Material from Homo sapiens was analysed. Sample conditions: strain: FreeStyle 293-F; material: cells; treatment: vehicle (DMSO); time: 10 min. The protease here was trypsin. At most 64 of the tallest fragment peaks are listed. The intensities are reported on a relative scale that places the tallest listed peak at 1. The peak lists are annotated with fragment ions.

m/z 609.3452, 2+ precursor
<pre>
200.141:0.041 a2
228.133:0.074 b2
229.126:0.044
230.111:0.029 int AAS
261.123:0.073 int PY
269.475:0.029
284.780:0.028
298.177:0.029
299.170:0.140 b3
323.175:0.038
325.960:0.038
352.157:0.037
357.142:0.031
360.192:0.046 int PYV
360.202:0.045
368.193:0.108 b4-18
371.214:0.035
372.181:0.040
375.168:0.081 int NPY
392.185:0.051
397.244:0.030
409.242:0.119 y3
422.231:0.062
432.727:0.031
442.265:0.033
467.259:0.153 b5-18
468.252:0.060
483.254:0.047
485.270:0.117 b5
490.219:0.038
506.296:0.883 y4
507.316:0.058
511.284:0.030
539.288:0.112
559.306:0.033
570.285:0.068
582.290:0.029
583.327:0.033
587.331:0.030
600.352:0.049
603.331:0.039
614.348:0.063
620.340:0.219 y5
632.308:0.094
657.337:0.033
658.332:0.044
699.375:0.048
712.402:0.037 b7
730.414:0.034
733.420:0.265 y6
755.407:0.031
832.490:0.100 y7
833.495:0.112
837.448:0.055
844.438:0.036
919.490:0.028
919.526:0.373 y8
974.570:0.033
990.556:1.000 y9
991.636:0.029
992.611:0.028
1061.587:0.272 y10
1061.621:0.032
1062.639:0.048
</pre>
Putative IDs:
* (+57.02)-VAASVLNPYVK - 85%
Elemental formula: C56H92N14O16
Theoretical neutral mass: 1216.6816 Da
Backbone bonds with an ion: 8 of 10
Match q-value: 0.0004
Taxon: Homo sapiens
Measured neutral mass: 1216.676 Da
Order taken from the database: Y9-K11